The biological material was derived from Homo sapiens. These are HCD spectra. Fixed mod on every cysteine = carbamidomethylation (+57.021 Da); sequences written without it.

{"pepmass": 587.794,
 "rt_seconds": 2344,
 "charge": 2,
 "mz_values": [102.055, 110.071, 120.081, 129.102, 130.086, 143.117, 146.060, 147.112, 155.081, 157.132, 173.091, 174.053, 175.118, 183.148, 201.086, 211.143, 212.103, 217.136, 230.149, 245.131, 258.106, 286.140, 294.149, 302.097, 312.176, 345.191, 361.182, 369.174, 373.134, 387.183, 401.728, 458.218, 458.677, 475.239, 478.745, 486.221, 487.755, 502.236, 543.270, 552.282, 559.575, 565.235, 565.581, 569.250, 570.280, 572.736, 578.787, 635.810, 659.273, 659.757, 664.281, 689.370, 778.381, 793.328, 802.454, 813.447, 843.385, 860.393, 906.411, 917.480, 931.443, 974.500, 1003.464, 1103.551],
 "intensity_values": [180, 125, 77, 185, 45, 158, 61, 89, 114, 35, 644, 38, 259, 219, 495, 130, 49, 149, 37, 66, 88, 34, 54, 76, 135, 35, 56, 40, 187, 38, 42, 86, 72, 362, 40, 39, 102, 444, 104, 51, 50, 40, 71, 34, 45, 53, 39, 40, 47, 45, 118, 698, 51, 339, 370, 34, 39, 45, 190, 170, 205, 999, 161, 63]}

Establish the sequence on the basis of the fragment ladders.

Precursor m/z = 587.794, charge = 2+, neutral mass = 1173.573 Da.

Stepping through the y ions from the C-terminus, beginning from water plus a proton (19.018):
y1 175.118: +156.100 = R
y2 312.176: +137.058 = H
y3 475.239: +163.063 = Y
y5 689.370: +214.131 = a gap that could be L/I + T
y6 802.454: +113.084 = L/I
y7 917.480: +115.026 = D
y8 974.500: +57.020 = G
y9 1103.551: +129.051 = E
Delta mass, final y ion to intact peptide (MH+): 71.03 = A

b series, read from the N-terminus, starting from a proton (1.007):
b2 201.086: +200.079 = a gap that could be A + E
b3 258.106: +57.020 = G
b4 373.134: +115.028 = D
b5 486.221: +113.087 = L/I

So far the sequence reads AEGDL(214.131 Da)YHR, with masses in place of the unread parts. Any L could be I.

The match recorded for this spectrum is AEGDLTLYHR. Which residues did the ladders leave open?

214.131 Da is TL, whose residues add up to 214.132.
Total: 1173.578 Da calculated, 1173.573 Da from the precursor.

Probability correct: 99%
Annotation: y8 at 974.500, y5 at 689.370, a2 at 173.091, b2 at 201.086, y6 at 802.454, y3 at 475.239, y1 at 175.118, b4 at 373.134, E immonium at 102.055, y7 at 917.480, y2 at 312.176, H immonium at 110.071, y9-H2O++ at 543.270, y8++ at 487.755, b3 at 258.106, y3-NH3 at 458.218, int. EGD at 302.097, y9 at 1103.551, y9++ at 552.282, y6++ at 401.728, y8-H2O++ at 478.745, b5 at 486.221, precursor-H2O++ at 578.787, int. GDLT at 387.183, y5++ at 345.191, b6-H2O at 569.250, int. GDL at 286.140